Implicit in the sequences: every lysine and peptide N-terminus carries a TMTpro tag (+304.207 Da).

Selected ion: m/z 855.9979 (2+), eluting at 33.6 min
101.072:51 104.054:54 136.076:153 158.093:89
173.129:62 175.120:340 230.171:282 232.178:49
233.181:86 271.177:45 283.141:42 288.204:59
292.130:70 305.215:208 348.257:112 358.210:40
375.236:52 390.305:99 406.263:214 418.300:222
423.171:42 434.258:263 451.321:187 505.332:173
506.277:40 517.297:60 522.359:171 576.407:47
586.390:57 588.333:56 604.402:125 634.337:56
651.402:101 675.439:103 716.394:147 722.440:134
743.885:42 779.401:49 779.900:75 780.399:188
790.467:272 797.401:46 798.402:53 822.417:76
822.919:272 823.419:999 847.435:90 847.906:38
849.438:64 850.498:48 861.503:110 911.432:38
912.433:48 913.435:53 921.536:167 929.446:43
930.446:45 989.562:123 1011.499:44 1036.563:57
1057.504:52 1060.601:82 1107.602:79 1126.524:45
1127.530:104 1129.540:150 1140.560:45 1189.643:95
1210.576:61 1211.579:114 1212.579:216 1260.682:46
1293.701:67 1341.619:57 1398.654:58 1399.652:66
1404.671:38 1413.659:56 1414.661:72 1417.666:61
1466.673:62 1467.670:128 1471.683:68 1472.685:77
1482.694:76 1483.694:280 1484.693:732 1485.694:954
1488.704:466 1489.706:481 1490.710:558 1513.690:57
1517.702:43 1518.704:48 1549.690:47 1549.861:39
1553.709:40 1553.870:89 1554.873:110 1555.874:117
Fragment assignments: 451.32 y1 +K, 522.36 y2 +A, 651.40 y3 +E, 722.44 y4 +A, 850.50 y5 +Q, 921.54 y6 +A, 1036.56 y7 +D, 1107.60 y8 +A, 1293.70 y10 +SV, 418.30 b1 +L, 505.33 b2 +S, 604.40 b3 +V, 675.44 b4 +A, 790.47 b5 +D, 861.50 b6 +A, 989.56 b7 +Q, 1060.60 b8 +A, 1189.64 b9 +E, 1260.68 b10 +A, 586.39 b3-18, 390.31 a1, 576.41 a3, 101.07 immonium Q, 305.22 cleaved tag
Matches:
1. LSVADAQAEAK	very high, 99%
Elemental formula: C62[13C]14H129N15[15N]4O24
Precursor error: +0.2 ppm
Matched intensity: 21%
Bonds covered: 10 of 10
Protein's organism: Mus musculus

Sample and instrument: This one is from Mus musculus. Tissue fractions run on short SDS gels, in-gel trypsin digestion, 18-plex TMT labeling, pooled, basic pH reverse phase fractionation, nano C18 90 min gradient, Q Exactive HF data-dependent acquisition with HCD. Experimental condition: material: heart tissue; fraction: 31. Enzyme: trypsin. Instrument: Q Exactive HF (fragmentation by HCD).